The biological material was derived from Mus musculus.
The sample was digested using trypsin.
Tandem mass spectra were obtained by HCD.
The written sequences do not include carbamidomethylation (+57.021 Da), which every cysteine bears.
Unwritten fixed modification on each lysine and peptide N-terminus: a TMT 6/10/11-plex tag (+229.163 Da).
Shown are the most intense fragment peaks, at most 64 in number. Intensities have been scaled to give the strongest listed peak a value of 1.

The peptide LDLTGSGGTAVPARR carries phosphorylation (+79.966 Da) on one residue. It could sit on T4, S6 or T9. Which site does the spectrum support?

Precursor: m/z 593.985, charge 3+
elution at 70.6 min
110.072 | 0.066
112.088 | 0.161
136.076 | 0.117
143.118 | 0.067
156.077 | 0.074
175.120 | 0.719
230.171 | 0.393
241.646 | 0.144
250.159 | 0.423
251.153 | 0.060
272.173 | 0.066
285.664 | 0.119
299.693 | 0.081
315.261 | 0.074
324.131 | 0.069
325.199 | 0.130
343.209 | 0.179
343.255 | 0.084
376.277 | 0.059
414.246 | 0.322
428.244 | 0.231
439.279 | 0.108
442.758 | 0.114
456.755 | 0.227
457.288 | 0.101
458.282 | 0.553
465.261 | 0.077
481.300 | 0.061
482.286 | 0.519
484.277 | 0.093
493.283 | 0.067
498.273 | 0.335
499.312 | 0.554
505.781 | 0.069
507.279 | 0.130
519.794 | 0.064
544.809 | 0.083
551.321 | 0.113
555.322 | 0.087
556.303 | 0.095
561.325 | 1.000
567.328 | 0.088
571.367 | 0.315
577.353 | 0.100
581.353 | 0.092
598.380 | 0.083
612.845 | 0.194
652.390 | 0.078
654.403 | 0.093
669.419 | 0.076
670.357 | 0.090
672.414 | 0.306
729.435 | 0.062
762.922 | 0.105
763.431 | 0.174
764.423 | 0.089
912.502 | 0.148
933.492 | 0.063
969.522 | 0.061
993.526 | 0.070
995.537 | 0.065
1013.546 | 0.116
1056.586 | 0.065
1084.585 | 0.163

site: S6 | peptide: LDLTGS(+79.97)GGTAVPARR. Checked against b4 at 672.414 and b5 at 729.435: S6 fits, no fit for T4. Checked against y8^2 at 414.246 and y9^2 at 442.758: S6 fits, no fit for T9.

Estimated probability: 0.99
Peak annotations:
immonium R-17 112.088
y1 175.120
tag ion 230.171
y4-17^2 241.646
y4^2 250.159
y5^2 299.693
a1 315.261
PAR internal 325.199
b1 343.255
y8^2 414.246
y9^2 442.758
b2 458.282
y4-18 481.300
y4-17 482.286
y4 499.312
y11-98^2 505.781
y12-98^2 556.303
p-98^3 561.325
b3 571.367
y5-17 581.353
y5 598.380
y13-98^2 612.845
y6-17 652.390
b4-18 654.403
y6 669.419
y14-98^2 670.357
b4 672.414
b5 729.435
b8-98 912.502
b9-98 1013.546
b10-98 1084.585